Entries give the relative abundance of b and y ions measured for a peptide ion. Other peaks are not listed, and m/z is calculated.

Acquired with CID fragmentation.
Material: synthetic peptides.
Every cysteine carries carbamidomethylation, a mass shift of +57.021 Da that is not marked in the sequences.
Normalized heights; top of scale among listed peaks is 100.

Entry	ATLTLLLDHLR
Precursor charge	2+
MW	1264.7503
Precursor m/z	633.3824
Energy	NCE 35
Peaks
[286.176, 1] = b3
[288.203, 8] = y2
[327.190, 1] = y5++
[383.732, 3] = y6++
[387.224, 9] = b4
[425.262, 33] = y3
[440.274, 6] = y7++
[489.785, 1] = b9++
[490.798, 24] = y8++
[500.308, 8] = b5
[540.289, 61] = y4
[546.327, 1] = b10++
[547.340, 43] = y9++
[597.864, 11] = y10++
[613.392, 11] = b6
[653.373, 80] = y5
[726.476, 5] = b7
[766.457, 100] = y6
[841.503, 4] = b8
[879.541, 45] = y7
[978.562, 7] = b9
[980.589, 29] = y8
[1091.646, 10] = b10
[1093.673, 6] = y9
[1194.720, 1] = y10
$$$$

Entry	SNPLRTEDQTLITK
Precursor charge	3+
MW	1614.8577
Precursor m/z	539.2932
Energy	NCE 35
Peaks
[181.126, 1] = y3++
[202.082, 7] = b2
[248.160, 1] = y2
[284.664, 1] = b5++
[288.192, 1] = y5++
[299.135, 1] = b3
[352.221, 1] = y6++
[361.245, 1] = y3
[399.709, 1] = b7++
[409.735, 2] = y7++
[412.219, 1] = b4
[457.222, 1] = b8++
[474.256, 1] = y8++
[474.329, 1] = y4
[521.252, 3] = b9++
[524.780, 1] = y9++
[568.320, 1] = b5
[571.775, 1] = b10++
[575.376, 2] = y5
[602.830, 2] = y10++
[628.318, 1] = b11++
[659.372, 1] = y11++
[669.368, 1] = b6
[684.859, 1] = b12++
[703.435, 1] = y6
[707.899, 100] = y12++
[735.383, 1] = b13++
[798.410, 1] = b7
[818.462, 2] = y7
[913.437, 1] = b8
[947.504, 1] = y8
[1048.552, 1] = y9
$$$$

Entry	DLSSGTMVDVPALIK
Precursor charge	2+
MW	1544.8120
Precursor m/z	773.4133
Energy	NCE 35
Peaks
[229.118, 1] = b2
[260.197, 3] = y2
[316.150, 2] = b3
[373.281, 2] = y3
[378.237, 1] = y7++
[403.182, 1] = b4
[444.318, 1] = y4
[460.204, 2] = b5
[493.291, 1] = y9++
[541.371, 71] = y5
[561.251, 10] = b6
[572.326, 1] = y11++
[615.842, 5] = y12++
[640.439, 19] = y6
[659.358, 17] = y13++
[692.292, 15] = b7
[715.900, 2] = y14++
[755.466, 100] = y7
[791.360, 13] = b8
[854.535, 62] = y8
[906.387, 11] = b9
[985.575, 36] = y9
[1005.456, 35] = b10
[1086.623, 12] = y10
[1102.509, 1] = b11
[1143.644, 15] = y11
[1173.546, 3] = b12
[1230.676, 11] = y12
[1286.630, 7] = b13
[1317.708, 3] = y13
[1399.714, 9] = b14
[1430.792, 1] = y14
$$$$

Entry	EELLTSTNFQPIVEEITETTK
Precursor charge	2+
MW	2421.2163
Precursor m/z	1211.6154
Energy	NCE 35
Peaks
[349.208, 1] = y3
[372.177, 1] = b3
[478.251, 1] = y4
[485.261, 1] = b4
[579.298, 6] = y5
[586.308, 3] = b5
[630.340, 1] = y11++
[673.340, 1] = b6
[692.383, 4] = y6
[694.369, 1] = y12++
[767.904, 1] = y13++
[774.388, 1] = b7
[821.425, 8] = y7
[824.925, 1] = y14++
[875.449, 1] = y15++
[888.431, 3] = b8
[950.468, 17] = y8
[969.489, 5] = y17++
[1035.499, 10] = b9
[1049.536, 13] = y9
[1082.573, 4] = y19++
[1162.620, 2] = y10
[1163.558, 20] = b10
[1259.673, 100] = y11
[1260.611, 42] = b11
[1373.695, 3] = b12
[1387.731, 33] = y12
[1472.763, 4] = b13
[1534.800, 21] = y13
[1601.806, 2] = b14
[1648.843, 17] = y14
[1730.848, 2] = b15
[1749.891, 10] = y15
[1836.923, 15] = y16
[1843.932, 4] = b16
[1937.970, 9] = y17
[1944.980, 1] = b17
$$$$

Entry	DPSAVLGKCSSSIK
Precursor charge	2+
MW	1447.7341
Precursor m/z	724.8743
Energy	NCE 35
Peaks
[213.087, 1] = b2
[260.197, 1] = y2
[300.119, 1] = b3
[347.229, 1] = y3
[371.156, 2] = b4
[405.213, 1] = y7++
[433.724, 1] = y8++
[434.261, 1] = y4
[464.731, 1] = b9++
[470.225, 7] = b5
[490.266, 1] = y9++
[508.247, 1] = b10++
[521.293, 1] = y5
[539.800, 1] = y10++
[551.763, 1] = b11++
[575.318, 3] = y11++
[583.309, 6] = b6
[595.280, 1] = b12++
[618.834, 4] = y12++
[640.330, 2] = b7
[651.822, 1] = b13++
[667.361, 100] = y13++
[681.324, 6] = y6
[768.425, 1] = b8
[809.419, 3] = y7
[866.440, 20] = y8
[928.456, 1] = b9
[979.524, 14] = y9
[1015.488, 1] = b10
[1078.593, 5] = y10
[1102.520, 1] = b11
[1149.630, 1] = y11
[1189.552, 1] = b12
[1236.662, 1] = y12
[1302.636, 2] = b13
[1333.714, 1] = y13
$$$$